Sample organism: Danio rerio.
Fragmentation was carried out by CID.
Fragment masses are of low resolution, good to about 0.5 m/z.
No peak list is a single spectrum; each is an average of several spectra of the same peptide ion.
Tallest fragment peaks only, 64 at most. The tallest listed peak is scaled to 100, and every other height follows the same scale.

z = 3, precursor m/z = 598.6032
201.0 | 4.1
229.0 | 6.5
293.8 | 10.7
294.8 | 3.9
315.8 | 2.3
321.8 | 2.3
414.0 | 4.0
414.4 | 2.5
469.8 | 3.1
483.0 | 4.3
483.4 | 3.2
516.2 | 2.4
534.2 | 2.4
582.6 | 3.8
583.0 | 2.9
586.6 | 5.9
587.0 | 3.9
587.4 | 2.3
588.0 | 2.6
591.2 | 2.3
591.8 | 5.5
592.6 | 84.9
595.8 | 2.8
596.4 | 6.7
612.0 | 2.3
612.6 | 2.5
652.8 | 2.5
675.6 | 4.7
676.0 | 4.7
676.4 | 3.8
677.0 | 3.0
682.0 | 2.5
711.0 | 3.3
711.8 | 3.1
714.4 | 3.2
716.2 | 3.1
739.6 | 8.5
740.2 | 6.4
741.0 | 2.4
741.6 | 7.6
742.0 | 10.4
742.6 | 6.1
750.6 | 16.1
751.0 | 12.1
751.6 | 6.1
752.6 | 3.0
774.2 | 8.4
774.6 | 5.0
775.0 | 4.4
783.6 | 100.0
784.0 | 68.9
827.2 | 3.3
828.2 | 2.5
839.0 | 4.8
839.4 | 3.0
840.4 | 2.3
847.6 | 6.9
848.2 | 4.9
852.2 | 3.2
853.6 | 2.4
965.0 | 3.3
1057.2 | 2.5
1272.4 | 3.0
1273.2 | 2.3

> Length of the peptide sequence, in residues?
Peptide length = 15 residues.

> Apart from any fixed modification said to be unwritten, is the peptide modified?
Yes, the peptide bears carbamidomethylation on C8.

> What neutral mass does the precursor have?
1792.788 Da, from (m/z − 1.00728) × 3.

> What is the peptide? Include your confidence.
VESGAWVC[Carbamidomethyl]FDHPDFK (prob. 0.99)

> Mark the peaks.
mz,ion
583.0,y9 2+
676.0,y10 2+
739.6,y12 2+
783.6,y13 2+
229.0,b2
750.6,b13 2+
774.2,y13-H2O 2+
742.0,b13-H2O 2+
592.6,precursor-H2O 3+

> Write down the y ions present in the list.
y9, y10, y12 and y13.